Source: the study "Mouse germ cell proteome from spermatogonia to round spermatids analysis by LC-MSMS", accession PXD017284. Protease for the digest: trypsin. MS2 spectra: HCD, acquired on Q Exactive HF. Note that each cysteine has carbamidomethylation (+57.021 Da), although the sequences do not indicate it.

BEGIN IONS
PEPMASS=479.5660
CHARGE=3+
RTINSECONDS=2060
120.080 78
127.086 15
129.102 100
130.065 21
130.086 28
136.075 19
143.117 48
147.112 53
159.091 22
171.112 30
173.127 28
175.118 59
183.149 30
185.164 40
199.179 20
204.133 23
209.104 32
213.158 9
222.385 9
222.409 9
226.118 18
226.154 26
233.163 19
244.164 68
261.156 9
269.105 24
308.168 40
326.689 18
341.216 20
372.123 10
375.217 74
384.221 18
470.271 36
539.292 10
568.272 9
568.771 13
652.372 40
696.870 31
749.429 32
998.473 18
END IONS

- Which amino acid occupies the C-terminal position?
  K = lysine.

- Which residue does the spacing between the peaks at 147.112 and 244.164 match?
  The gap comes to 97.052. The residue that fits is proline (P), residue mass 97.053.

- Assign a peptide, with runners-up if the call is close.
  #1 VAMHCLWHGTPK (0.95)
#2 VAMHCWLHGTPK (0.05)

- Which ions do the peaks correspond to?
  129.102 = y_1-H2O+; 130.086 = y_1-NH3+; 143.117 = a_2+; 147.112 = y_1+; 159.091 = imm(W); 171.112 = b_2+; 226.154 = y_2-H2O+; 244.164 = y_2+; 384.221 = y_4-H2O+; 539.292 = y_5+; 568.272 = y_9++; 568.771 = y_9++ iso1; 998.473 = y_8+

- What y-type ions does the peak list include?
  y1, y2, y5, y8 and y9.